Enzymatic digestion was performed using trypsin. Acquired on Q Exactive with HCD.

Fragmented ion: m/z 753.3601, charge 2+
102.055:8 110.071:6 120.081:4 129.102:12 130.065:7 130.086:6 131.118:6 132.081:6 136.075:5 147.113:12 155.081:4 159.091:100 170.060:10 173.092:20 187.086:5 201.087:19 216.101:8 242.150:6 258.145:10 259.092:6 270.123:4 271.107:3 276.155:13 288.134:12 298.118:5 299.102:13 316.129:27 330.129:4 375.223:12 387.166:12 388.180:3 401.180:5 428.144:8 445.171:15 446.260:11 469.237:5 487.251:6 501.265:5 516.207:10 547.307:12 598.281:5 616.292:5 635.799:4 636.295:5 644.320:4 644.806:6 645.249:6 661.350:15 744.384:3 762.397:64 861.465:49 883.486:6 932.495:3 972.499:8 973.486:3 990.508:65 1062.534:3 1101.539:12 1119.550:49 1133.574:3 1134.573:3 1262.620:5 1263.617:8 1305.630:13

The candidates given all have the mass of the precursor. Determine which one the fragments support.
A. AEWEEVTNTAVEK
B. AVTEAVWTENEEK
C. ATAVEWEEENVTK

Candidate A. Series b and y, matched ions: 15 for A, 3 for B and 2 for C.

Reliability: 0.99
Ions assigned:
y1: 147.113
y2: 276.155
y3: 375.223
y4: 446.260
y5: 547.307
y6: 661.350
y7: 762.397
y8: 861.465
y9: 990.508
y10: 1119.550
y11: 1305.630
b2: 201.087
b3: 387.166
b4: 516.207
b5: 645.249
y1-H2O: 129.102
y1-NH3: 130.086
y2-H2O: 258.145
y6-NH3: 644.320
y7-H2O: 744.384
y9-H2O: 972.499
y9-NH3: 973.486
y10-H2O: 1101.539
y11-NH3++: 644.806
a2: 173.092
int. EE: 259.092
int. EW-CO: 288.134
int. EW-H2O: 298.118
int. EW: 316.129
int. TNTA: 388.180
int. EWE: 445.171
immonium E: 102.055
immonium W: 159.091